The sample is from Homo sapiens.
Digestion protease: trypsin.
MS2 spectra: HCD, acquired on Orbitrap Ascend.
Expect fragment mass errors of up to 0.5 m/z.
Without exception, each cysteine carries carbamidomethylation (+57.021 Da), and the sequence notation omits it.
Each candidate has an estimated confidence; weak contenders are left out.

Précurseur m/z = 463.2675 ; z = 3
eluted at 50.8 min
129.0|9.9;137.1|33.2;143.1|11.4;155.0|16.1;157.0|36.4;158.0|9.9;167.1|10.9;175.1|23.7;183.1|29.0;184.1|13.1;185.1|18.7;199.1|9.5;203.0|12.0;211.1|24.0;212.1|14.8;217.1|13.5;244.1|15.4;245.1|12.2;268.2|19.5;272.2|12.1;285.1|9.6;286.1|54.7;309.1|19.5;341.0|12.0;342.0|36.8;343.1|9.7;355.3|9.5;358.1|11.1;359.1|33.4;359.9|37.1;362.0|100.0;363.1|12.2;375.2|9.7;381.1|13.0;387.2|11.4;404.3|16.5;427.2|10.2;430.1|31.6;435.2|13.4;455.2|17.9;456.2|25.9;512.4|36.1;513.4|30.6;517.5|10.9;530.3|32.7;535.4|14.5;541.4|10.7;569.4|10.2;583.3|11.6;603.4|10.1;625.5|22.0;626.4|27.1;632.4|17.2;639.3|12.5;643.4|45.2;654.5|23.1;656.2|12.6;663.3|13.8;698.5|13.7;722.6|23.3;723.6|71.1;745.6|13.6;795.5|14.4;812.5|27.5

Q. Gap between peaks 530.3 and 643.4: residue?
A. For a gap of 113.1, the match is leucine or isoleucine (L/I), with residue mass 113.1.

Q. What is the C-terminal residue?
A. Arginine, R.

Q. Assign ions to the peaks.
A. 185.1 -> y1 +R[+10.0083], 286.1 -> y2 +T, 530.3 -> y4 +ED, 643.4 -> y5 +L, 427.2 -> y7²⁺ +PL, 535.4 -> b5, 632.4 -> b6 +P, 745.6 -> b7 +L, 430.1 -> b8²⁺ +L, 167.1 -> y1-H2O, 268.2 -> b5²⁺ or y2-H2O

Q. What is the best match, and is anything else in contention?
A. IK[+8.0142]IGDPLLEDTR[+10.0083] [secure]